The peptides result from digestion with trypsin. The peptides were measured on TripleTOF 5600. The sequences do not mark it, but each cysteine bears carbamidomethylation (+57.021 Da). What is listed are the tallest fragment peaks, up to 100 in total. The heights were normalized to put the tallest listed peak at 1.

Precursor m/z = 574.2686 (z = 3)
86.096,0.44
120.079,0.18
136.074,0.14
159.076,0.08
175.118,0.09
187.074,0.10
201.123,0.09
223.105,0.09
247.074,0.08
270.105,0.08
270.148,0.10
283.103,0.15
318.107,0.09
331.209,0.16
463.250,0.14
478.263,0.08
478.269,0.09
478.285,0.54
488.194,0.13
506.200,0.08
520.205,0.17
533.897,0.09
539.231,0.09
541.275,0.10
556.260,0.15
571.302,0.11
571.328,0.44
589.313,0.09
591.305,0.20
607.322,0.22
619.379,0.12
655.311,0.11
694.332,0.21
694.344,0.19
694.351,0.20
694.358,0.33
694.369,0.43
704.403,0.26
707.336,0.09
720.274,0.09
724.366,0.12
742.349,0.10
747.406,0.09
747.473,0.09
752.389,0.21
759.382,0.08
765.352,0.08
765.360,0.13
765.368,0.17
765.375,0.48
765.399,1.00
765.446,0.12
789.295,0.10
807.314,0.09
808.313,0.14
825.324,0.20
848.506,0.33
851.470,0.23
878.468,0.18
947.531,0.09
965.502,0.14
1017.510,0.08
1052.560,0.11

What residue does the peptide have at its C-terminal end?
Arginine [R].

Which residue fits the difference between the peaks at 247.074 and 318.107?
Gap of 71.033 observed, consistent with residue mass 71.037 for alanine (A).

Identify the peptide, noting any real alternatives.
MDATSYSSIASEFGVR
Confidence in the match: 0.99

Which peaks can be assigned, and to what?
175.118 -> y1, 331.209 -> y3, 478.269 -> y4, 607.322 -> y5, 694.351 -> y6, 765.399 -> y7, 878.468 -> y8, 965.502 -> y9, 247.074 -> b2, 318.107 -> b3, 506.200 -> b5, 589.313 -> y5-H2O, 825.324 -> b8-H2O, 86.096 -> immonium L/I, 120.079 -> immonium F, 136.074 -> immonium Y

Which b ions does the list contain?
b2, b3 and b5.

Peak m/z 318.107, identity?
m/z 318.107 is assigned as b3, that is, the first 3 residues (MDA), charge 1+.

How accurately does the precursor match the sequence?
The error is +3.8 ppm, given a calculated m/z of 574.2664.